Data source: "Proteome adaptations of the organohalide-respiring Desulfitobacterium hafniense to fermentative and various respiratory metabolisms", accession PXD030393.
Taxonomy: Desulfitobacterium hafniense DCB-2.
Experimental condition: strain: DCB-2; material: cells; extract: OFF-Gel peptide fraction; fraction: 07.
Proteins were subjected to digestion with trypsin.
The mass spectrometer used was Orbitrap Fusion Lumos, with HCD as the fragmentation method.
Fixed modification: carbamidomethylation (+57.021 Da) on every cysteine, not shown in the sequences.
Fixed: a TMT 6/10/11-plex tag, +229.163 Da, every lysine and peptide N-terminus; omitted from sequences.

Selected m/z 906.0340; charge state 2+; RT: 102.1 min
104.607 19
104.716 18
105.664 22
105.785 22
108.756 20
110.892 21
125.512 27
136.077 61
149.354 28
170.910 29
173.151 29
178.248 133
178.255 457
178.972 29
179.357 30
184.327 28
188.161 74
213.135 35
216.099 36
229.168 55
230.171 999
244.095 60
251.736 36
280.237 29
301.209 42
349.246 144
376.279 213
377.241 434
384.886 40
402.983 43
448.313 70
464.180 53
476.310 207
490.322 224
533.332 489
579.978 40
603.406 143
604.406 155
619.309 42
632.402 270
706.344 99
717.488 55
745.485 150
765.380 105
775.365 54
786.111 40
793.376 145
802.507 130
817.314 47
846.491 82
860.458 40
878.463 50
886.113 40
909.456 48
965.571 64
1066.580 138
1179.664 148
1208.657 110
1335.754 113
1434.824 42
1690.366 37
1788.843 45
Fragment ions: 230.171 cleaved tag, 533.332 b3, 377.241 b1, 632.402 b4, 490.322 y2, 376.279 y1, 476.310 b2, 604.406 a4, 745.485 b5, 1179.664 y8, 349.246 a1, 603.406 y3, 1066.580 y7, 802.507 b6, 1335.754 y10, 1208.657 b9, 846.491 y5, 448.313 a2, 965.571 b7, 136.077 Imm-Y, 244.095 NE internal, 717.488 a5, 464.180 GYNE internal, 1434.824 y11, 216.099 NE-CO internal
Best hit: FVGVLGYNEINK
Assignment confidence: very strong
Error: +7.7 ppm
Matched intensity: 69%
Bonds covered: 10 of 11
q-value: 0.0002
Organism: Desulfitobacterium hafniense
Precursor neutral mass: 1810.053 Da